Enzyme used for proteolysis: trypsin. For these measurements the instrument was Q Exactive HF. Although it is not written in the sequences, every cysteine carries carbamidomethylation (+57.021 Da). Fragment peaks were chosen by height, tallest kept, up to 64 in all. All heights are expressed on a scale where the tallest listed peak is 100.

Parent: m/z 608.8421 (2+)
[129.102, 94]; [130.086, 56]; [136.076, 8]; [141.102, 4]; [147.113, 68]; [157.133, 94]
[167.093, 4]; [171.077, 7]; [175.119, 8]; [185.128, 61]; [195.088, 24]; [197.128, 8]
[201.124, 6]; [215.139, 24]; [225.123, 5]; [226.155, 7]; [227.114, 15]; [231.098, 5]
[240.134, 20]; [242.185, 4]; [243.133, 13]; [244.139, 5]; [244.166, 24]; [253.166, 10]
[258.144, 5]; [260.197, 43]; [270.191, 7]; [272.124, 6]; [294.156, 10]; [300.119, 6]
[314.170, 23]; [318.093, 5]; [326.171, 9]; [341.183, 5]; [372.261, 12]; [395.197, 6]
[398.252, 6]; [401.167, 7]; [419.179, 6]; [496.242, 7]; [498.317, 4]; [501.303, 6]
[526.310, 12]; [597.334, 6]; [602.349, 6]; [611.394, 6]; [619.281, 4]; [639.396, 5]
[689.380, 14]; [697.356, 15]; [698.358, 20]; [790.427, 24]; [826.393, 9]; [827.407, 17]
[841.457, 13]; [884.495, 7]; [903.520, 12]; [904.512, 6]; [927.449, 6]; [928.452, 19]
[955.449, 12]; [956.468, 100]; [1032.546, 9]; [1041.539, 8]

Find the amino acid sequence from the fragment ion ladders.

Neutral precursor mass: 1215.670 Da, from m/z 608.8421 at charge 2+.

y series, C-terminal residue first, counted from water plus a proton (19.018):
y1 147.113: +128.095 = K
y2 244.166: +97.053 = P
y3 372.261: +128.095 = K
y4 501.303: +129.042 = E
y5 602.349: +101.046 = T
y6 689.380: +87.031 = S
y7 790.427: +101.047 = T
y8 903.520: +113.093 = L/I
y9 1032.546: +129.026 = E
From the final y ion to the whole peptide (MH+): 184.13 = a gap that may be A + L/I (this step gives no order)

b ladder as read from the N-terminus, with a proton (1.007) as the base:
b2 185.128: +184.121 = a gap that may be A + L/I (this step gives no order)
b3 314.170: +129.042 = E

What the steps support is (184.121 Da)ELTSTEKPK; they leave the rest open. L = Leu or Ile.

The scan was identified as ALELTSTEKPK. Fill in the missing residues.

AL accounts for the 184.121 gap (calc. 184.121).
Calculated mass 1215.671 Da; observed 1215.670 Da.

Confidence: firm
Peak labels:
  147.11 y_1
  244.17 y_2
  372.26 y_3
  501.30 y_4
  602.35 y_5
  689.38 y_6
  790.43 y_7
  903.52 y_8
  1032.55 y_9
  185.13 b_2
  314.17 b_3
  129.10 y_1-H2O
  130.09 y_1-NH3
  226.16 y_2-H2O
  827.41 b_8-H2O
  157.13 a_2
  197.13 LT-H2O internal
  215.14 LT internal
  225.12 LE-H2O internal
  231.10 TE internal
  240.13 EK-H2O internal
  243.13 LE internal
  258.14 EK internal
  419.18 TSTE internal